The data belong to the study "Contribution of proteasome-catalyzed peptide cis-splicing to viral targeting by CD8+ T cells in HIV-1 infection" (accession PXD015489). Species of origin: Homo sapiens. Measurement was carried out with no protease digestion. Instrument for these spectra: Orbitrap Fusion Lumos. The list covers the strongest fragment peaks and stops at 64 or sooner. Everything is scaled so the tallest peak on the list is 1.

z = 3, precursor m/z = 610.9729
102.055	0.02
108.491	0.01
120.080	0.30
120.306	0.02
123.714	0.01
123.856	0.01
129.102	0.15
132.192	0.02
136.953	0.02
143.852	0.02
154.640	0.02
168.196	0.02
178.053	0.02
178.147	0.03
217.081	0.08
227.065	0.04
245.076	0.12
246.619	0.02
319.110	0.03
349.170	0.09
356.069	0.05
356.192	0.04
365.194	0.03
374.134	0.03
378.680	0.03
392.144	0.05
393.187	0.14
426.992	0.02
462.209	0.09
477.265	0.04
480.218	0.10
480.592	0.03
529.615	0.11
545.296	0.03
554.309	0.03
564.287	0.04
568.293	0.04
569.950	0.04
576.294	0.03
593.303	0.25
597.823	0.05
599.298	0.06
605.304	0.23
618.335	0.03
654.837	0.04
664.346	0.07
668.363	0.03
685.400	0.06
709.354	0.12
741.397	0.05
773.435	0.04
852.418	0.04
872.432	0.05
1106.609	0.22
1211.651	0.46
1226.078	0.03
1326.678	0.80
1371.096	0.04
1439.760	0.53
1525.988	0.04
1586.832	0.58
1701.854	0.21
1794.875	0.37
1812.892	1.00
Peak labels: y11 (1326.678), y13 (1586.832), y12 (1439.760), y10 (1211.651), immonium F (120.080), y14 (1701.854), b2 (245.076), y6 (709.354), y13+++ (529.615), y3 (349.170), a2 (217.081), y10-NH3++ (597.823), b3 (392.144), y4 (477.265), y11-H2O++ (654.837), b2-H2O (227.065), y12+++ (480.592), b3-H2O (374.134), a1 (102.055)
Best hit: EDFLDARFKTMKKDS (prob. 0.99)
Modifications: none
Mass error: -0.7 ppm
Matched intensity: 50%
Backbone bonds with an ion: 8 of 14
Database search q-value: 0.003
Source protein: Leucyl-cystinyl aminopeptidase (LNPEP, Q9UIQ6)
Residues: 509-523
Species: Homo sapiens
Neutral mass: 1829.897 Da